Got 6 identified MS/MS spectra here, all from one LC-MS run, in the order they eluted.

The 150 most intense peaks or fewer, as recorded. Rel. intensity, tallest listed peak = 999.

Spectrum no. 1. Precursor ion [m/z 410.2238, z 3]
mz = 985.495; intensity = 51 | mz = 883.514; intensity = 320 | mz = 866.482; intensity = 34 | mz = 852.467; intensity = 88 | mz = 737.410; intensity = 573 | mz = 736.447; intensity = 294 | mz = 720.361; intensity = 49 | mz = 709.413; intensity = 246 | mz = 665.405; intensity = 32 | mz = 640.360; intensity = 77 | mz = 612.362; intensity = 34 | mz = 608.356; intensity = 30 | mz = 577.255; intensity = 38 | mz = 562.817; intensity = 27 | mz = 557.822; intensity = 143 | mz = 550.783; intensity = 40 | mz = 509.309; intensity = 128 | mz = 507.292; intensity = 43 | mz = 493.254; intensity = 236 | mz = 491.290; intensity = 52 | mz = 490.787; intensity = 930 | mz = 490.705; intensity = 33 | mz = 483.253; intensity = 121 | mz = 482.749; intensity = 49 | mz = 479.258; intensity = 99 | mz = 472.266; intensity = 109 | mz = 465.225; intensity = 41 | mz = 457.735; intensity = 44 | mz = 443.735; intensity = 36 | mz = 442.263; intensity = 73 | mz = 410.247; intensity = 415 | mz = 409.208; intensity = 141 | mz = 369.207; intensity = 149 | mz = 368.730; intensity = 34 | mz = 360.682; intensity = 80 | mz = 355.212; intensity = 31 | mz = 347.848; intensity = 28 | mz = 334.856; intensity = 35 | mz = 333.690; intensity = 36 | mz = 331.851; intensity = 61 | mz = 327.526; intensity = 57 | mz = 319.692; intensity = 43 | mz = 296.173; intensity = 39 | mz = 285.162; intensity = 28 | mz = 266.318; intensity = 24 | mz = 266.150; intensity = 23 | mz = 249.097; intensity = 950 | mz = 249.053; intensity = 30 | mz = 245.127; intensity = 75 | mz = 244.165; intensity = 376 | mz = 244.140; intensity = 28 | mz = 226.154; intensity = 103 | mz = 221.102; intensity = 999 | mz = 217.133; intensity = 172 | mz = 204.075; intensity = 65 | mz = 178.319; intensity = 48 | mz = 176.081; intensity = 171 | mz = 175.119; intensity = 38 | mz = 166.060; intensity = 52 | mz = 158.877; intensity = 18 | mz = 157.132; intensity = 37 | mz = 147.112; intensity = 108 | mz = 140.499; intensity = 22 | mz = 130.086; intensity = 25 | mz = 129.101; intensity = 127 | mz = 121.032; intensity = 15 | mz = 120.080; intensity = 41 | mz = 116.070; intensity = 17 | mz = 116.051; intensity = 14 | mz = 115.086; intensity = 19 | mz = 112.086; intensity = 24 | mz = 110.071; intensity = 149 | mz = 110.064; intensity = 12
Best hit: [-17.0265]-QHPFARPPAPK (confidence 99%)
Fragment ions: 221.102: a2 | 249.097: b2 | 490.787: y9++ | 244.165: y2 | 883.514: y8 | 736.447: y7 | 493.254: b9++ | 217.133: int PF-CO | 110.071: imm. H | 509.309: y5 | 129.101: y1-H2O | 472.266: int PFAR | 147.112: y1 | 226.154: y2-H2O | 360.682: b6++ | 245.127: int PF | 442.263: y8++ | 327.526: y9+++ | 491.290: y9++ 13C | 985.495: b9 | 720.361: b6 | 457.735: b8++ | 120.080: imm. F | 368.730: y7++ | 866.482: y8-NH3 | 665.405: y6 | 130.086: y1-NH3 | 112.086: imm. R-NH3 | 266.150: int PPA

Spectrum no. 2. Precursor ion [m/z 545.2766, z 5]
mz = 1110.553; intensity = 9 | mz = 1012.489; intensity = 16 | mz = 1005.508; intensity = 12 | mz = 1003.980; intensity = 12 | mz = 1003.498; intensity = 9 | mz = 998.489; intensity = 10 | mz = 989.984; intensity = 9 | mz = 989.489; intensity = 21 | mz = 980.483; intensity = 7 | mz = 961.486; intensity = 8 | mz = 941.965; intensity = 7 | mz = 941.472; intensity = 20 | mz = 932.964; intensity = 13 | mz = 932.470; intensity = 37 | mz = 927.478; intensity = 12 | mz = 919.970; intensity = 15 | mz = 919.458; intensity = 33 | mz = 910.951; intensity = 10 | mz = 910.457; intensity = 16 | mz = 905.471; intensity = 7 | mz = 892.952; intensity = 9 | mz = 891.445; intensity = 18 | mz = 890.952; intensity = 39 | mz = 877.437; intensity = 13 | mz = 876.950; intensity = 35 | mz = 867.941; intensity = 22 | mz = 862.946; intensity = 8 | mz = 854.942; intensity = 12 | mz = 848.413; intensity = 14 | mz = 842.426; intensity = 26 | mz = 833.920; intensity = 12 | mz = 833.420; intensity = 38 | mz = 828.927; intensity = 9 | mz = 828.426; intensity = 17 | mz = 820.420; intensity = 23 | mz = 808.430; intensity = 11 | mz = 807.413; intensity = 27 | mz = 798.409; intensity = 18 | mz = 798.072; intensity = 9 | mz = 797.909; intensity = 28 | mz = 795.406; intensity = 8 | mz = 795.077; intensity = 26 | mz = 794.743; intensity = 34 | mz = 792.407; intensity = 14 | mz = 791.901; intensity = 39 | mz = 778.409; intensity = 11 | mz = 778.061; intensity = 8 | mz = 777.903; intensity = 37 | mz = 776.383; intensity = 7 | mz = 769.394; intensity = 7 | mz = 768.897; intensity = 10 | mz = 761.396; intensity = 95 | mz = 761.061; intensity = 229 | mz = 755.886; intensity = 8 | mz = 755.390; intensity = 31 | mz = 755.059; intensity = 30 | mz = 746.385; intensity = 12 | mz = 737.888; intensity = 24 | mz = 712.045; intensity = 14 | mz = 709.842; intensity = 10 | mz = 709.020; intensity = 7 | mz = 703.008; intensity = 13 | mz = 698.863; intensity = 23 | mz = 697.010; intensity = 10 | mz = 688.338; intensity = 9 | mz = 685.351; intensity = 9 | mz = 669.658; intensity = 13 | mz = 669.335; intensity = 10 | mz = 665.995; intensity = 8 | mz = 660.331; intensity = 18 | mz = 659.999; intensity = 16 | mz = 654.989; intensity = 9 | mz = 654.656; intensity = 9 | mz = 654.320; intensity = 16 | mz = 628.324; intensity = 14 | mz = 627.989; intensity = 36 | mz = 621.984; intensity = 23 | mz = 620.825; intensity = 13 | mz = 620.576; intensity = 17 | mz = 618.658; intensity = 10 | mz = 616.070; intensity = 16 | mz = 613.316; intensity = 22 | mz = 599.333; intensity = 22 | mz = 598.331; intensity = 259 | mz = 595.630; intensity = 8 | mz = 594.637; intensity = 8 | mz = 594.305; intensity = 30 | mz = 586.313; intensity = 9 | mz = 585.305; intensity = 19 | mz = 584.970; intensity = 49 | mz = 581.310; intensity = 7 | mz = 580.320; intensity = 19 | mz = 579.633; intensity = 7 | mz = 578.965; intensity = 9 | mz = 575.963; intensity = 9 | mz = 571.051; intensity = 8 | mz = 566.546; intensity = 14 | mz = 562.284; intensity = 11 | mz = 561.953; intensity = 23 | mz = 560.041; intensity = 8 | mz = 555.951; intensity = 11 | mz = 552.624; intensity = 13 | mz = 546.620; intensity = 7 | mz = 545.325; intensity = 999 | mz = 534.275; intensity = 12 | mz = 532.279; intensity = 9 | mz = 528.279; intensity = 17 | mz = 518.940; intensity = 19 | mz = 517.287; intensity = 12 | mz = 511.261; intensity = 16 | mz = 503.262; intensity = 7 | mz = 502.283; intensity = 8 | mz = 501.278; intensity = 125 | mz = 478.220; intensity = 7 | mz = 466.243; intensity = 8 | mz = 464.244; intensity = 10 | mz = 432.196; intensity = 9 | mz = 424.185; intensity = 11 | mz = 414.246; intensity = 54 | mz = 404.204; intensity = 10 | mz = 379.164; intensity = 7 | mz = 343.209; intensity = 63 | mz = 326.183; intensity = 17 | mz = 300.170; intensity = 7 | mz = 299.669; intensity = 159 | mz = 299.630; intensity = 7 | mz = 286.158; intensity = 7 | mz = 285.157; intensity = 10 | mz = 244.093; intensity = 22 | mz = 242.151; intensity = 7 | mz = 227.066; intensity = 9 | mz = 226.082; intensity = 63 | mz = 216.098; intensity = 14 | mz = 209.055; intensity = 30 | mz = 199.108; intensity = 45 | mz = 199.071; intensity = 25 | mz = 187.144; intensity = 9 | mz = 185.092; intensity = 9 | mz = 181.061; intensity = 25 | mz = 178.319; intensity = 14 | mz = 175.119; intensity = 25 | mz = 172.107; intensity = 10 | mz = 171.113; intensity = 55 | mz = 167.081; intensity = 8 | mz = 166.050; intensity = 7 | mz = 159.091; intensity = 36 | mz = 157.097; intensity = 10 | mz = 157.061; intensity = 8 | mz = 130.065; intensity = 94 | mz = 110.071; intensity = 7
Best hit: ENPTPLRGNPGDAHRPAGWTPSAPAR (confidence 99%)
Fragment ions: 598.331: y6 | 761.061: y22+++ | 299.669: y6++ | 501.278: y5 | 761.396: y22+++ 13C | 343.209: y3 | 226.082: b2-H2O | 171.113: int PT-CO | 414.246: y4 | 199.108: int PT | 890.952: b17++ | 159.091: imm. W | 794.743: y23+++ | 919.458: b18++ | 594.305: b17+++ | 795.077: y23+++ 13C | 175.119: y1 | 737.888: y14++ | 244.093: b2 | 599.333: y6 13C | 580.320: y6-H2O | 326.183: y3-NH3 | 1012.489: b19++ | 910.457: b18-H2O++ | 216.098: a2 | 1003.980: b19-NH3++ | 424.185: b4-H2O | 808.430: b7 | 172.107: y3++ | 157.097: int PS-CO | 185.092: int PS | 227.066: b2-NH3 | 1003.498: b19-H2O++ | 795.406: y23+++ 13C2 | 502.283: y5 13C | 167.081: int PS-H2O | 961.486: b9-H2O | 594.637: b17+++ 13C | 300.170: y6++ 13C | 110.071: imm. H | 709.020: b20+++ | 581.310: y6-NH3

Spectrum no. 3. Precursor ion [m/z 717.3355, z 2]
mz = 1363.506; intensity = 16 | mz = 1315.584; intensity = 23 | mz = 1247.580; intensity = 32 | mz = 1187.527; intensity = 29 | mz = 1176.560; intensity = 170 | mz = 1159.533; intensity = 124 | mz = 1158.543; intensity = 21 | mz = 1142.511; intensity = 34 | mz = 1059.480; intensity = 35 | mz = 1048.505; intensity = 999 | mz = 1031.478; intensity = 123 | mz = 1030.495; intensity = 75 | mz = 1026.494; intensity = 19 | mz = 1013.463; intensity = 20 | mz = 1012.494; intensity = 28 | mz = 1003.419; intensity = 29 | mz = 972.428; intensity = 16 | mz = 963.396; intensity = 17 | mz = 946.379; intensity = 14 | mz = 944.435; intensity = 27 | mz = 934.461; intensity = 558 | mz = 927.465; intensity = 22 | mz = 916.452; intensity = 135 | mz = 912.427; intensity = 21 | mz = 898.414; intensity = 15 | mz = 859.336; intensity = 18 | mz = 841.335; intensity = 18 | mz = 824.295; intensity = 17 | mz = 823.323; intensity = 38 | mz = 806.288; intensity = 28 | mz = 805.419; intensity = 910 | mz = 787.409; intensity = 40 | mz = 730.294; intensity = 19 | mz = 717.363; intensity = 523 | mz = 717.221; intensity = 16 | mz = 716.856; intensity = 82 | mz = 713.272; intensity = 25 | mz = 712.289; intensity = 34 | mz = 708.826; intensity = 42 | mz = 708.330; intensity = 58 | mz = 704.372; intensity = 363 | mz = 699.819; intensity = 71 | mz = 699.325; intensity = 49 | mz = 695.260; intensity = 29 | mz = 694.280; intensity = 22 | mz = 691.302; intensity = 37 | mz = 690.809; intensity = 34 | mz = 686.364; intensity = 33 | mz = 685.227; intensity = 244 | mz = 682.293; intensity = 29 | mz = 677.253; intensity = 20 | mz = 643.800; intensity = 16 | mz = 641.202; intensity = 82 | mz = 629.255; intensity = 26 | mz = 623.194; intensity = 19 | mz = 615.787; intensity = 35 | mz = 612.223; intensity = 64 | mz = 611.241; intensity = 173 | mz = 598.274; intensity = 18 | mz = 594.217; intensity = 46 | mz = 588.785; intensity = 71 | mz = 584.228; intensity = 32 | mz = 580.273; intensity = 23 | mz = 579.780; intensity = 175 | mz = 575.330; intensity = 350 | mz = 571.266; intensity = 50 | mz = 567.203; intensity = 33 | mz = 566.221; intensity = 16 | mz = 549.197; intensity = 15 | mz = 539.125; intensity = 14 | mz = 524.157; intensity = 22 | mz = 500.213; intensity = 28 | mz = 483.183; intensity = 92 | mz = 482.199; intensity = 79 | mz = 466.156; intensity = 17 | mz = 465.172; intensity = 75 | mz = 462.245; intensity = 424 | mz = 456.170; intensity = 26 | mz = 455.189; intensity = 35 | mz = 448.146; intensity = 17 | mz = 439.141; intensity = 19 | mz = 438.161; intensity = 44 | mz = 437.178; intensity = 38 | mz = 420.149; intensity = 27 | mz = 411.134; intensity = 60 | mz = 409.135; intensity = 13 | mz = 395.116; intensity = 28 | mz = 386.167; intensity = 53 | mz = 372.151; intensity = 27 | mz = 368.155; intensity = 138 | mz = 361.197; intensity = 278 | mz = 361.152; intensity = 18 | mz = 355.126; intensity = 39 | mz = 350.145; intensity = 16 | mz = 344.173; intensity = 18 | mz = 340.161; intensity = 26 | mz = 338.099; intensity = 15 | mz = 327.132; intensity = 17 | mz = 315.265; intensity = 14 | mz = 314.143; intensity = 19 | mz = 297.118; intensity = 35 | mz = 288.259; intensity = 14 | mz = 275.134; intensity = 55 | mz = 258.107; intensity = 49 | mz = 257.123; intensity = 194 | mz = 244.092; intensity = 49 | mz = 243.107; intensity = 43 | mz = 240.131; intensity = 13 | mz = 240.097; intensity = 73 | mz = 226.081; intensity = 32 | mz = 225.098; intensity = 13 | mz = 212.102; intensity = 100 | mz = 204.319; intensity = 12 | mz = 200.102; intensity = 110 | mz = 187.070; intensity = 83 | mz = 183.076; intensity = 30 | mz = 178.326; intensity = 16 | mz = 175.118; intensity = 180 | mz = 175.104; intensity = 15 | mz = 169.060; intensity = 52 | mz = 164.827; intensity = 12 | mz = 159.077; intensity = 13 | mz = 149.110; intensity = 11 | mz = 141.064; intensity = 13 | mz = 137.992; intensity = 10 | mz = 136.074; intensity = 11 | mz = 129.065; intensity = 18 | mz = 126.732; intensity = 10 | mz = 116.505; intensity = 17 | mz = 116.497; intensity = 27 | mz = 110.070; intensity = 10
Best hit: EGAQNETELTWR (confidence 99%)
Fragment ions: 1048.505: y8 | 805.419: y6 | 934.461: y7 | 462.245: y3 | 704.372: y5 | 575.330: y4 | 361.197: y2 | 257.123: int GAQ | 175.118: y1 | 579.780: y9-H2O++ | 611.241: b6-H2O | 1176.560: y9 | 368.155: b4-H2O | 916.452: y7-H2O | 1159.533: y9-NH3 | 1031.478: y8-NH3 | 200.102: int AQ | 483.183: b5-NH3 | 187.070: b2 | 482.199: b5-H2O | 1030.495: y8-H2O | 240.097: b3-H2O | 588.785: y9++ | 612.223: b6-NH3 | 708.330: precursor-H2O++ | 386.167: b4 | 169.060: b2-H2O | 244.092: int NE | 258.107: b3 | 243.107: int QN | 708.826: precursor-H2O++ 13C | 787.409: y6-H2O | 615.787: y10-NH3++ | 712.289: b7-H2O | 686.364: y5-H2O | 226.081: int NE-H2O | 500.213: b5 | 372.151: int QNE | 944.435: a9 | 629.255: b6 | 713.272: b7-NH3 | 580.273: y9-NH3++ | 1158.543: y9-H2O | 314.143: int AQN | 730.294: b7 | 859.336: b8 | 344.173: y2-NH3 | 129.065: int GA | 841.335: b8-H2O | 972.428: b9 | 159.077: a2

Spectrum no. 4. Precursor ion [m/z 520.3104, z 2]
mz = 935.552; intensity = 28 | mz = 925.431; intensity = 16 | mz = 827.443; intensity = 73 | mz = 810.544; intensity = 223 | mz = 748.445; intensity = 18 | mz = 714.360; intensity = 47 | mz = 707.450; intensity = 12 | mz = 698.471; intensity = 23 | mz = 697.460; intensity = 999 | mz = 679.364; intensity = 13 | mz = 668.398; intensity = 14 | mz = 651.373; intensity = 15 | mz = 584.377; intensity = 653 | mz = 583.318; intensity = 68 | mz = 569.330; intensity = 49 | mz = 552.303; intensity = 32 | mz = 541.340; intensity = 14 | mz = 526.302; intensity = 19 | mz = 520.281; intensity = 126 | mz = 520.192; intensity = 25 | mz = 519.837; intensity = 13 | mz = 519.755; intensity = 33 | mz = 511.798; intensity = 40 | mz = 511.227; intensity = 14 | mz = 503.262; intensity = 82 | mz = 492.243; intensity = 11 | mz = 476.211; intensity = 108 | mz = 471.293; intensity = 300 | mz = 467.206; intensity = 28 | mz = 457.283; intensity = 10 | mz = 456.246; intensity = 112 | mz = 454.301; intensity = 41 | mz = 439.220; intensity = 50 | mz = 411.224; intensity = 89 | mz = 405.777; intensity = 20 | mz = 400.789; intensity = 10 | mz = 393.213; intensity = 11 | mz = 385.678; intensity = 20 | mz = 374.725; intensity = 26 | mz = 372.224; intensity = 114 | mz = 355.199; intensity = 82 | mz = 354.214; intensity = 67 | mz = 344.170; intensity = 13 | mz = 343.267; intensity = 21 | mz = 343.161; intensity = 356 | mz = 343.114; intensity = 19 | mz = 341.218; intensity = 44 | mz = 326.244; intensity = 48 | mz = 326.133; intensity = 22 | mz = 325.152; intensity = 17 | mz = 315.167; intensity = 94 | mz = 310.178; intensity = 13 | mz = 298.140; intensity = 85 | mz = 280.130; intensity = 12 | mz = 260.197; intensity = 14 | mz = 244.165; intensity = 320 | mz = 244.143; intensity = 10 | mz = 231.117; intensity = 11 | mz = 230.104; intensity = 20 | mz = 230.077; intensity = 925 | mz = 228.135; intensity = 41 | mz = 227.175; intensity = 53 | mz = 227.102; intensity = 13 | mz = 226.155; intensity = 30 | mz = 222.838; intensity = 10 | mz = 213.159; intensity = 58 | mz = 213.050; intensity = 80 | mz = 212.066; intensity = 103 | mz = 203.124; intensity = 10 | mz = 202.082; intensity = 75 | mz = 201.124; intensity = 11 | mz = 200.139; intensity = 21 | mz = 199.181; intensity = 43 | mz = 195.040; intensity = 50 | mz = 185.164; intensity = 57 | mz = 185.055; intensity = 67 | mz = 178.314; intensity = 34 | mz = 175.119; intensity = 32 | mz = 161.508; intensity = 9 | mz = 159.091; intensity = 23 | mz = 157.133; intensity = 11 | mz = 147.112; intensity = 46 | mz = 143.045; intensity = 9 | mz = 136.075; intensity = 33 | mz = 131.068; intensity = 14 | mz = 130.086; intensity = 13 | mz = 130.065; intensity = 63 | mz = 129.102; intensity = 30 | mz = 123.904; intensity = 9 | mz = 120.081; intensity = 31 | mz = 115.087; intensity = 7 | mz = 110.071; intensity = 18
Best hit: DNILLVQPK (confidence 99%)
Fragment ions: 697.460: y6 | 230.077: b2 | 584.377: y5 | 343.161: b3 | 244.165: y2 | 471.293: y4 | 810.544: y7 | 372.224: y3 | 456.246: b4 | 212.066: b2-H2O | 315.167: a3 | 355.199: y3-NH3 | 213.050: b2-NH3 | 202.082: a2 | 354.214: y3-H2O | 213.159: int LV | 185.164: int LV-CO | 227.175: int IL | 439.220: b4-NH3 | 569.330: b5 | 326.244: int LLV | 147.112: y1 | 341.218: int NIL | 199.181: int IL-CO | 228.135: int NI | 454.301: int NILL | 511.798: precursor-NH3++ | 552.303: b5-NH3 | 226.155: y2-H2O | 129.102: y1-H2O | 326.133: b3-NH3 | 200.139: int NI-CO | 405.777: y7++ | 325.152: b3-H2O | 651.373: b6-NH3 | 668.398: b6 | 130.086: y1-NH3

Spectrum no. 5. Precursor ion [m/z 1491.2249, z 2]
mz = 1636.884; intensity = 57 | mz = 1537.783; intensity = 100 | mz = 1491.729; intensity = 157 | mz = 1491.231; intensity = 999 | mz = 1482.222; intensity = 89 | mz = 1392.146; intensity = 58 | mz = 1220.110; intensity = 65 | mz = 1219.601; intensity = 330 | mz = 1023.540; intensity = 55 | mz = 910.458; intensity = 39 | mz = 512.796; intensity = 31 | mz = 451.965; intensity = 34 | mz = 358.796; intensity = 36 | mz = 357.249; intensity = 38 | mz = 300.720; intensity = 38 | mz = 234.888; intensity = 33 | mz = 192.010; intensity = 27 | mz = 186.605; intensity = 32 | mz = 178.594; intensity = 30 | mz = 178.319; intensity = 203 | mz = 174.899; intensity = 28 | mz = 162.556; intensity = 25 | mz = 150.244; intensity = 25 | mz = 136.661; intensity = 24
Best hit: VVETDPAEYC[+125.0477]IVAQDTVIHTEGEPIK (confidence 90%)
Fragment ions: 1491.231: precursor++ | 1219.601: y21++ | 1491.729: precursor++ 13C | 1537.783: y14 | 1482.222: precursor-H2O++ | 1220.110: y21++ 13C | 1392.146: y24++ | 1636.884: y15 | 1023.540: y9 | 910.458: y8 | 357.249: y3

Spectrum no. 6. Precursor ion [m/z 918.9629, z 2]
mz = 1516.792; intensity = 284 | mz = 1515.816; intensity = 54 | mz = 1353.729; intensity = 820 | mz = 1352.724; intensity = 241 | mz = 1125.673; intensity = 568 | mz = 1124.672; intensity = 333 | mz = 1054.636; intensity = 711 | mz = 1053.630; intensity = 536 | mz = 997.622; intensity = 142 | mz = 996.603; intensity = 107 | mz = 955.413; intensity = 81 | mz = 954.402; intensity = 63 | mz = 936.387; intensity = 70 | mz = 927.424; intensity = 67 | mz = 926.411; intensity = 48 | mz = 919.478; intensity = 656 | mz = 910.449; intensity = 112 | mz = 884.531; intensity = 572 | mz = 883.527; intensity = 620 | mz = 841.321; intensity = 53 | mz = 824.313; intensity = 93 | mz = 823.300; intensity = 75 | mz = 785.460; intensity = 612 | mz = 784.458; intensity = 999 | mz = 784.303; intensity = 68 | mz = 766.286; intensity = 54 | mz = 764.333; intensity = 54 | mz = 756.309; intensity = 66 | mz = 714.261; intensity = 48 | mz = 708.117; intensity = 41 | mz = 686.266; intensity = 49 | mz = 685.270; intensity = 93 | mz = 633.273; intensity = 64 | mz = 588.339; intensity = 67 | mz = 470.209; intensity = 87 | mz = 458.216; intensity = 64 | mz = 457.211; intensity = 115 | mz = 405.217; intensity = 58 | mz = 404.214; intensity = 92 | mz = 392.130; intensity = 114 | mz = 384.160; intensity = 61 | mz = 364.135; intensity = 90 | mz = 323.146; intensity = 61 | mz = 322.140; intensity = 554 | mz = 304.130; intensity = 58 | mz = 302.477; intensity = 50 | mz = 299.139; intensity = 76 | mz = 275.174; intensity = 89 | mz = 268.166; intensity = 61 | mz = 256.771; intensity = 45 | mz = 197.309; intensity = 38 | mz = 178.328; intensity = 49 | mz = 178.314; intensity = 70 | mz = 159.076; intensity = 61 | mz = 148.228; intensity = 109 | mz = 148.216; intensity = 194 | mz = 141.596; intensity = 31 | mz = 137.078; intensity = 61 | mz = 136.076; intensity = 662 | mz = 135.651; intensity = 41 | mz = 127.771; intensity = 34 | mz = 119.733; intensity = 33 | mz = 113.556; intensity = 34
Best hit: TGYYC[+125.0477]AGIVPVALEGAK (confidence 99%)
Fragment ions: 784.458: y8 | 136.076: imm. Y | 883.527: y9 | 785.460: y8 13C | 884.531: y9 13C | 322.140: b3 | 1053.630: y11 | 1124.672: y12 | 1352.724: y13 | 392.130: int YC[+125.0477] | 910.449: precursor-NH3++ | 996.603: y10 | 404.214: y4 | 364.135: int YC[+125.0477]-CO | 275.174: y3 | 470.209: int C[+125.0477]AGI | 823.300: b7-H2O | 936.387: b8-H2O | 784.303: b6 | 588.339: y6 | 954.402: b8 | 268.166: int PVA | 159.076: b2 | 323.146: b3 13C | 137.078: imm. Y 13C | 304.130: b3-H2O | 1515.816: y14 | 766.286: b6-H2O | 841.321: b7 | 926.411: a8

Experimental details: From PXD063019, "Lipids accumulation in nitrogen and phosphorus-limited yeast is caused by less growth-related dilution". Species listed for the study: Yarrowia lipolytica and Rhodotorula toruloides. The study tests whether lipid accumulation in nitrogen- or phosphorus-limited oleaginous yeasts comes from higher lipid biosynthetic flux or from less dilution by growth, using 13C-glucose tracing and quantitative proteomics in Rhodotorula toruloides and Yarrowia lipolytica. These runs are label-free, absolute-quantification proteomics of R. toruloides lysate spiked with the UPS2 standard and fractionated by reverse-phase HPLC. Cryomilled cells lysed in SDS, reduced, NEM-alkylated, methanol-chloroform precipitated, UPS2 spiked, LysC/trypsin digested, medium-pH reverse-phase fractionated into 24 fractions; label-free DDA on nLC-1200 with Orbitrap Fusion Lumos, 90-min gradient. Peptides were produced with trypsin as the protease. The technique used to fragment the peptides was HCD.